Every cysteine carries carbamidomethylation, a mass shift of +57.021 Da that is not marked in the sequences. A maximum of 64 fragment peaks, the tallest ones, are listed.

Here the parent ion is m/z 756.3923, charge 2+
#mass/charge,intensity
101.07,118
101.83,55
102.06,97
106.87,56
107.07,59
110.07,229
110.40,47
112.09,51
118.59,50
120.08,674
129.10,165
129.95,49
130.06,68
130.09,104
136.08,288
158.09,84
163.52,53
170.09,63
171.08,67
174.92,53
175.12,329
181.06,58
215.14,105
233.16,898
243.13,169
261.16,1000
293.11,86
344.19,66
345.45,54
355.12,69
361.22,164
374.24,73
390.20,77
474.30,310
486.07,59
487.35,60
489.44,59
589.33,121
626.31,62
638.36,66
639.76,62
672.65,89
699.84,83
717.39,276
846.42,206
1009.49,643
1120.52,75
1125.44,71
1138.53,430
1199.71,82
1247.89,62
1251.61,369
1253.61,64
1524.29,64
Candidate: IFLEYEQDLSVR (confident)
Modified residues: none
Formula: C69H106N16O22
Theoretical neutral mass: 1510.7668 Da
Precursor error: +2.2 ppm
Intensity explained: 77%
Taxon: Brugia malayi
Stretches of unproven order: S10-V11
Annotation: 175.12 y1, 361.22 y3, 474.30 y4, 589.33 y5, 717.39 y6, 846.42 y7, 1009.49 y8, 1138.53 y9, 1251.61 y10, 626.31 y10^2+, 699.84 y11^2+, 261.16 b2, 374.24 b3, 158.09 y1-NH3, 344.19 y3-NH3, 1120.52 y9-H2O, 233.16 a2, 215.14 internal LE-CO, 243.13 internal LE, 293.11 internal EY, 390.20 internal FLE, 101.07 immonium Q, 102.06 immonium E, 112.09 immonium R-NH3, 120.08 immonium F, 136.08 immonium Y

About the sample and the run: The origin of the sample is Brugia malayi. Conditions of this sample: material: whole worms; time: adult male; treatment: PNGase F deglycosylation in 18O water; extract: total tryptic peptides (no enrichment). The proteins had been digested by trypsin. The peptides were measured on Q Exactive.